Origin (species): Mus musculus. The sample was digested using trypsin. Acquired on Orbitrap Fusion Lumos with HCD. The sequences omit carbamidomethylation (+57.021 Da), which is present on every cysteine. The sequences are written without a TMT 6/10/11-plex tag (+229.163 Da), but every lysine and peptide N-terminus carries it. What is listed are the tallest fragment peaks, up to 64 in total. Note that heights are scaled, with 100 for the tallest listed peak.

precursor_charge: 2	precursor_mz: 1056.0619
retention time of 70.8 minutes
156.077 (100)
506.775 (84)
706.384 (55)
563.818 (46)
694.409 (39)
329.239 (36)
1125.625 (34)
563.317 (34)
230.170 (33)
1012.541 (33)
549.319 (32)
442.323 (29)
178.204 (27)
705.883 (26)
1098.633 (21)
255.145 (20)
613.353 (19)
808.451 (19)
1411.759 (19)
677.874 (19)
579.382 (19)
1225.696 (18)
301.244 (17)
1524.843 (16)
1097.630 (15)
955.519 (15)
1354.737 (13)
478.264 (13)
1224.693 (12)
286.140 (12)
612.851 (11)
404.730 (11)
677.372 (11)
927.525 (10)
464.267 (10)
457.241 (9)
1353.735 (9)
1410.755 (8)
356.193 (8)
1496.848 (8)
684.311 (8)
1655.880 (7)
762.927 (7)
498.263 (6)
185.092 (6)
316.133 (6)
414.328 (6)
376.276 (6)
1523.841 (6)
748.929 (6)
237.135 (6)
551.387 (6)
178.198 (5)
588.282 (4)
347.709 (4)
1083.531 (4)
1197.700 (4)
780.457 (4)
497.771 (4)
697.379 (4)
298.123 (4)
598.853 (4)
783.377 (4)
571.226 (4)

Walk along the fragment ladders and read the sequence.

Precursor: m/z 1056.0619; charge: 2+; neutral mass: 2110.109 Da.

y-ion ladder, read starting at the C-terminus, from H2O plus a proton (19.018):
y1 156.077: +137.059 = H
y2 255.145: +99.068 = V
y3 356.193: +101.048 = T
y4 457.241: +101.048 = T
y5 588.282: +131.041 = M
What is left from the last y ion to MH+: 1522.83 = a stretch that the mass alone does not identify

Stepping through the b ions from the N-terminus, beginning from a proton (1.007):
b1 329.239: +328.232 = V with the terminal +229.16
b2 442.323: +113.084 = L/I
b3 579.382: +137.059 = H
b4 694.409: +115.027 = D
b5 808.451: +114.042 = N
b6 955.519: +147.068 = F
b7 1012.541: +57.022 = G
b8 1125.625: +113.084 = L/I
b9 1224.693: +99.068 = V
b10 1353.735: +129.042 = E
b11 1410.755: +57.020 = G
b12 1523.841: +113.086 = L/I

Peptide matched to the spectrum: VIHDNFGIVEGLMTTVH, computed mass 2110.108 Da. Caveat: nothing in these steps tells L from I.

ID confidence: 0.99
Fragment ions:
* 156.077 = y1
* 255.145 = y2
* 356.193 = y3
* 457.241 = y4
* 588.282 = y5
* 329.239 = b1
* 442.323 = b2
* 579.382 = b3
* 694.409 = b4
* 808.451 = b5
* 955.519 = b6
* 1012.541 = b7
* 1125.625 = b8
* 563.317 = b8^2
* 1224.693 = b9
* 612.851 = b9^2
* 1353.735 = b10
* 677.372 = b10^2
* 1410.755 = b11
* 705.883 = b11^2
* 1523.841 = b12
* 237.135 = y2-18
* 301.244 = a1
* 414.328 = a2
* 551.387 = a3
* 780.457 = a5
* 927.525 = a6
* 1097.630 = a8
* 286.140 = int VEG
* 230.170 = whole tag
* 563.818 = b8^2 M+1
* 1098.633 = a8 M+1
* 1225.696 = b9 M+1
* 1354.737 = b10 M+1